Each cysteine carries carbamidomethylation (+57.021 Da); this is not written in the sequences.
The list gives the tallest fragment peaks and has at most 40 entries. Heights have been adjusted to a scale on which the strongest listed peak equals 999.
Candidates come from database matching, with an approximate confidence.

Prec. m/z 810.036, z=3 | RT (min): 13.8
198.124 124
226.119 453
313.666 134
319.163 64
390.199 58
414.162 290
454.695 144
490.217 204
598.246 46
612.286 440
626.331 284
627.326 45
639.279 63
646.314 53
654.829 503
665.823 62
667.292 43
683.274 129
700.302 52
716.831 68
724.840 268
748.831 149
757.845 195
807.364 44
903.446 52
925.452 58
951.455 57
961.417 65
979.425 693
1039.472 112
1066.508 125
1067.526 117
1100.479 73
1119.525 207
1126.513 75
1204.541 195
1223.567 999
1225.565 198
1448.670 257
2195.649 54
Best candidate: GSGHSQEQPAPQPSGGDPSPPQER with an M+1 precursor
Confidence in the match: 90%
Matched intensity: 68%
Backbone bonds with an ion: 8 of 23
Species: Homo sapiens
Measured neutral mass: 2427.086 Da (M+1 peak)
Assignments: 198.12 -> internal QP-CO | 226.12 -> internal QP | 313.67 -> y5++ | 414.16 -> internal PSGGD | 454.70 -> b9++ | 490.22 -> b10++ | 612.29 -> y12++ | 626.33 -> y5 | 683.27 -> b7 | 724.84 -> y14++ | 925.45 -> y8 | 961.42 -> b10-H2O | 979.43 -> b10 | 1039.47 -> y10 | 1126.51 -> y11 | 1204.54 -> b12 | 1223.57 -> y12 | 1448.67 -> y14

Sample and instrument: The sample was obtained from Homo sapiens. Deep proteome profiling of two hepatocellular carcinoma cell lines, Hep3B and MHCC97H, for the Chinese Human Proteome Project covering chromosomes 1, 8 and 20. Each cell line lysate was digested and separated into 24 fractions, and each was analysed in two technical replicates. Recorded for this sample: run type: fraction series; strain: MHCC97H; material: cells; health: hepatocellular carcinoma; method: Q Exactive, data-dependent LC-MS/MS; fraction: fraction 15. The experiment used HCD for fragmentation.